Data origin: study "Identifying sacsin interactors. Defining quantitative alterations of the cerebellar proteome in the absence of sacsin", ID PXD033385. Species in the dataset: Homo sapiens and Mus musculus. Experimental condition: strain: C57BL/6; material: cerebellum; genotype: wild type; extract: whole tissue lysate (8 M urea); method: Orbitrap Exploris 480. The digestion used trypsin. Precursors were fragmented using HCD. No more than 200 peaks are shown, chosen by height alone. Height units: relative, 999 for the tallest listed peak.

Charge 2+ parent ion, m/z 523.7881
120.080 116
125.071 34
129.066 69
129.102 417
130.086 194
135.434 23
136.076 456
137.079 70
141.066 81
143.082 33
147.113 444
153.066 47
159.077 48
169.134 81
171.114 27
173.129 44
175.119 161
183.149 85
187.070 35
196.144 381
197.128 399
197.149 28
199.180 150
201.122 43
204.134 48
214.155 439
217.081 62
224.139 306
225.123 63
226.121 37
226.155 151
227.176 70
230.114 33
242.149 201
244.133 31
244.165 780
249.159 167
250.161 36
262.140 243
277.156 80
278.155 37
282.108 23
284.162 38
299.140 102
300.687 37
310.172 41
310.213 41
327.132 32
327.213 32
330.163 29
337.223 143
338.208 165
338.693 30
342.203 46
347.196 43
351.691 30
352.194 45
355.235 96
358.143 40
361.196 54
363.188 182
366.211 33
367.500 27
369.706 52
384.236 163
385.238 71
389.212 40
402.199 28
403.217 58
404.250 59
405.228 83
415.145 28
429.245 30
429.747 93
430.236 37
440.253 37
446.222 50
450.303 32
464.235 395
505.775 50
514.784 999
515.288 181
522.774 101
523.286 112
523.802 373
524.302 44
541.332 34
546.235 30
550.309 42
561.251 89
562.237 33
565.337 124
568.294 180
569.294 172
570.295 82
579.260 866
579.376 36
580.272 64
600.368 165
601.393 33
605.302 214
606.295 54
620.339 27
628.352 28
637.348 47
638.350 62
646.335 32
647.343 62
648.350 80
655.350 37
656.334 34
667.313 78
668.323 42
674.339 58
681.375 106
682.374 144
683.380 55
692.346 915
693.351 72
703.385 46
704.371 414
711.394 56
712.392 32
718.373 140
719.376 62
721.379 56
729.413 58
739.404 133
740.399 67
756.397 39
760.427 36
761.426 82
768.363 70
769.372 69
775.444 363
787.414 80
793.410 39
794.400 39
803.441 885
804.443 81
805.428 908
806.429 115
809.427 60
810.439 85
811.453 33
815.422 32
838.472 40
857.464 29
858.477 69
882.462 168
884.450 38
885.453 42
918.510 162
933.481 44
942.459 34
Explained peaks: 147.113 [y1+], 262.140 [y2+], 363.188 [y3+], 464.235 [y4+], 579.260 [y5+], 692.346 [y6+], 805.428 [y7+], 403.217 [y7++], 918.510 [y8+], 242.149 [b2+], 355.235 [b3+], 129.102 [y1-H2O+], 130.086 [y1-NH3+], 446.222 [y4-H2O+], 561.251 [y5-H2O+], 562.237 [y5-NH3+], 674.339 [y6-H2O+], 787.414 [y7-H2O+], 224.139 [b2-H2O+], 225.123 [b2-NH3+], 337.223 [b3-H2O+], 338.208 [b3-NH3+], 450.303 [b4-H2O+], 565.337 [b5-H2O+], 882.462 [b8-H2O+], 214.155 [a2+], 514.784 [p-H2O++], 199.180 [int(LL-CO)], 217.081 [int(DT)], 227.176 [int(LL)], 330.163 [int(LDT)], 342.203 [int(LLD)], 515.288 [p-H2O++ M+1], 693.351 [y6+ M+1], 806.429 [y7+ M+1]
Match: QLLLDTTDK (confidence 0.99)
Modifications: none
Elemental formula: C45H79N11O17
Matched intensity: 44%
Bonds covered: 8 of 8
Measured neutral mass: 1045.562 Da
Residues the ladder does not order: none
Probable second peptide in the scan: RAVGPSSTQLYMVR, 3+, precursor 522.28. Ions: 175.119 [y1+], 327.213 [b3+], 384.236 [b4+], 405.228 [y3+], 568.294 [y4+], 655.350 [b7+], 681.375 [y5+], 756.397 [b8+], 809.427 [y6+]